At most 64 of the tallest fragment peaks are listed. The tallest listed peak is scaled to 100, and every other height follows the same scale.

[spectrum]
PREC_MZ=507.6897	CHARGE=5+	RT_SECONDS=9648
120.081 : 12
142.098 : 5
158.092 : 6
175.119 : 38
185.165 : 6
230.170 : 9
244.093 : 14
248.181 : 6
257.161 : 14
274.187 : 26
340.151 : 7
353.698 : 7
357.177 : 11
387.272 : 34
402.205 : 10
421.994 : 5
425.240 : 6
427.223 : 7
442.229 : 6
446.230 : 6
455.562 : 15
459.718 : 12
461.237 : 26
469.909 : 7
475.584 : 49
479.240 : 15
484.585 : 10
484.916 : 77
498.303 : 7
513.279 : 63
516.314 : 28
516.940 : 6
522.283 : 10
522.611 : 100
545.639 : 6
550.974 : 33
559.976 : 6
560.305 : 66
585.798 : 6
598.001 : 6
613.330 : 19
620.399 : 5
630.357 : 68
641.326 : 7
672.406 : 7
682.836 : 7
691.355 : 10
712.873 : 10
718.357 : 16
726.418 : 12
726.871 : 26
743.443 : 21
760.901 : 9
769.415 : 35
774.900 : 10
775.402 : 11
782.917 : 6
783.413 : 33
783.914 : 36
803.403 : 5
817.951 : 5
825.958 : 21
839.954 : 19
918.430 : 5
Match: [+229.1629]-GMNRDDRIHGALLILNELVR
P(correct): 99%
Modifications: a TMT 6/10/11-plex tag on the N-terminus
Monoisotopic mass: 2533.4114 Da
Error: +0.3 ppm
Share of listed intensity explained: 68%
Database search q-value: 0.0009
Source protein: Serine/threonine-protein kinase mTOR (MTOR, P42345)
Organism: Homo sapiens
Observed mass: 2533.412 Da
Residues the ladder does not order: G1-D5, R7-H9
Peak labels:
m/z 175.12: y1
m/z 274.19: y2
m/z 387.27: y3
m/z 516.31: y4
m/z 630.36: y5
m/z 743.44: y6
m/z 803.40: b5
m/z 402.21: b5^2
m/z 918.43: b6
m/z 459.72: b6^2
m/z 442.23: b9^3
m/z 691.36: b10^2
m/z 461.24: b10^3
m/z 726.87: b11^2
m/z 484.92: b11^3
m/z 783.41: b12^2
m/z 522.61: b12^3
m/z 839.95: b13^2
m/z 560.31: b13^3
m/z 598.00: b14^3
m/z 158.09: y1-17
m/z 257.16: y2-17
m/z 498.30: y4-18
m/z 613.33: y5-17
m/z 726.42: y6-17
m/z 585.80: b8-17^2
m/z 682.84: b10-17^2
m/z 718.36: b11-17^2
m/z 774.90: b12-17^2
m/z 244.09: int NE
m/z 357.18: int LNE
m/z 522.28: int DRIH
m/z 230.17: whole tag
m/z 775.40: b12-17^2 13C
m/z 783.91: b12^2 13C

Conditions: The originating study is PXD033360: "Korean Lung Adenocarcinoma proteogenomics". The sample is from Homo sapiens. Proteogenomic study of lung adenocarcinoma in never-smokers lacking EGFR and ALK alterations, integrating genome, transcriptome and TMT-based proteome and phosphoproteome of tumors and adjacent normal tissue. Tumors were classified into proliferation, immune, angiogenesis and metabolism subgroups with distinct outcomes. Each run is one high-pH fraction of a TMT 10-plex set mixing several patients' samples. Conditions of this sample: material: lung tissue; clinical group: never-smoker lung adenocarcinoma without EGFR or ALK alteration; extract: tryptic peptides, high-pH reversed-phase fraction, global proteome; fraction: 14. Protease for the digest: trypsin. Spectra were recorded on Q Exactive using HCD fragmentation.